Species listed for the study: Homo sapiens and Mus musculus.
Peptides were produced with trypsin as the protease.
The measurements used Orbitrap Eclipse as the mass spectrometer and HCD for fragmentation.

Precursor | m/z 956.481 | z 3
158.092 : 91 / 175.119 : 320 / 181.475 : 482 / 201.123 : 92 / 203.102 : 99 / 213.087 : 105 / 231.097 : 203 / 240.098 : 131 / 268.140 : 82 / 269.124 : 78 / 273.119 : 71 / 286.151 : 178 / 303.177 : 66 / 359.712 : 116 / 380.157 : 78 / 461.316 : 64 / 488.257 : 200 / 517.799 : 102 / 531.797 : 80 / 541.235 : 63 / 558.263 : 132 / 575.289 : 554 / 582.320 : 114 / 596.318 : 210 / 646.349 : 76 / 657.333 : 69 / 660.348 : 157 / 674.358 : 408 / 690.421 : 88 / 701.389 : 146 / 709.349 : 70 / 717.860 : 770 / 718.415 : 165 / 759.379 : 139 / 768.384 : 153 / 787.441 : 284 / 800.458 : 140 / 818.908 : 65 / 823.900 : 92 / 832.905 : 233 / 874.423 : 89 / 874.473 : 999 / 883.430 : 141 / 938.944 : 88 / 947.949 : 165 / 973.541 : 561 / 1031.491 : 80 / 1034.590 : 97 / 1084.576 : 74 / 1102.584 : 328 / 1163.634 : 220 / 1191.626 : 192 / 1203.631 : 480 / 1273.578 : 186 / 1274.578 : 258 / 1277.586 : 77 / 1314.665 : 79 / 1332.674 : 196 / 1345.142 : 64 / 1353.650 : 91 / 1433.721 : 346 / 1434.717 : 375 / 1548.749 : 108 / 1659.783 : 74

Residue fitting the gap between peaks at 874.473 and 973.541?
With a residue mass of 99.068, valine (V) matches the gap of 99.068.

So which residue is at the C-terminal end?
That is arginine (R).

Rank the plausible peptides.
(+304.21)-RQEVSGTEQDTETEVSLVSGQQR - high, 99%

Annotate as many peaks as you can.
175.119 (y1), 303.177 (y2), 488.257 (y4), 575.289 (y5), 674.358 (y6), 787.441 (y7), 874.473 (y8), 973.541 (y9), 1102.584 (y10), 1203.631 (y11), 1332.674 (y12), 1433.721 (y13), 1548.749 (y14), 461.316 (b1), 718.415 (b3), 359.712 (b3++), 531.797 (b7++), 1191.626 (b8), 596.318 (b8++), 660.348 (b9++), 1434.717 (b10), 717.860 (b10++), 768.384 (b11++), 832.905 (b12++), 883.430 (b13++), 947.949 (b14++), 158.092 (y1-NH3), 286.151 (y2-NH3), 558.263 (y5-NH3), 657.333 (y6-NH3), 1084.576 (y10-H2O), 1314.665 (y12-H2O), 1659.783 (y15-NH3), 701.389 (b3-NH3), 800.458 (b4-NH3), 709.349 (b10-NH3++), 759.379 (b11-H2O++), 823.900 (b12-H2O++), 874.423 (b13-H2O++), 938.944 (b14-H2O++), 690.421 (a3), 1163.634 (a8), 201.123 (int. SL), 203.102 (int. TE-CO), 213.087 (int. TE-H2O), 231.097 (int. TE), 273.119 (int. SGQ)

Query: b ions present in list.
b1, b3, b7, b8, b9, b10, b11, b12, b13 and b14.

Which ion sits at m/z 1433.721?
Identity of m/z 1433.721: y13 - the last 13 residues (TETEVSLVSGQQR), charge 1+.